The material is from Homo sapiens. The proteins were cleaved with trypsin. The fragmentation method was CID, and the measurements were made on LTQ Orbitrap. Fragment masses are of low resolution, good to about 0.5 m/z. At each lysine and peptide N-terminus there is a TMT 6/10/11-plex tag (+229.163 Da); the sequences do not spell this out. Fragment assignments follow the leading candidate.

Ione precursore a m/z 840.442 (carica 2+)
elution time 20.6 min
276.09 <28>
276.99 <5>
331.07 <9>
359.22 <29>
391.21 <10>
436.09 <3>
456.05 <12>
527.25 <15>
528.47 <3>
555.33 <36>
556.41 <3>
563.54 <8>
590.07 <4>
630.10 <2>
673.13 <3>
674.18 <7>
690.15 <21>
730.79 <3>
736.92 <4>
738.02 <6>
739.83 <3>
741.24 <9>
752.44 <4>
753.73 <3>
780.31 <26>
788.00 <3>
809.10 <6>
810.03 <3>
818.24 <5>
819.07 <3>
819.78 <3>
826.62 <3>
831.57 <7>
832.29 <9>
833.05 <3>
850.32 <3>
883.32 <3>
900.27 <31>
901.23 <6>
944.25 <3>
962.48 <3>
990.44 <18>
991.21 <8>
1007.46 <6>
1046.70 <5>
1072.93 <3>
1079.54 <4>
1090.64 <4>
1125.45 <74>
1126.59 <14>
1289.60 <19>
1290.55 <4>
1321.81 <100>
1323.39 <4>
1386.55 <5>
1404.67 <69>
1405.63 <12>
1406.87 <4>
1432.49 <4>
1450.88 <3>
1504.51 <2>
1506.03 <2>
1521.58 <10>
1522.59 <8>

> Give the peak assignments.
276.09 (y2); 331.07 (a1); 359.22 (b1); 391.21 (y3); 456.05 (b2); 527.25 (a3); 555.33 (b3); 556.41 (b3 M+1); 673.13 (y6-NH3); 690.15 (y6); 752.44 (a5); 780.31 (b5); 831.57 (precursor-H2O^2); 832.29 (precursor-NH3^2); 883.32 (y8-NH3); 900.27 (y8); 901.23 (y8 M+1); 962.48 (a7); 990.44 (b7); 1125.45 (y10); 1126.59 (y10 M+1); 1289.60 (b10); 1290.55 (b10 M+1); 1321.81 (y12); 1386.55 (b11-H2O); 1404.67 (b11); 1405.63 (b11 M+1)

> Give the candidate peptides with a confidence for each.
#1 EPVPQPLPSDDTR - 0.99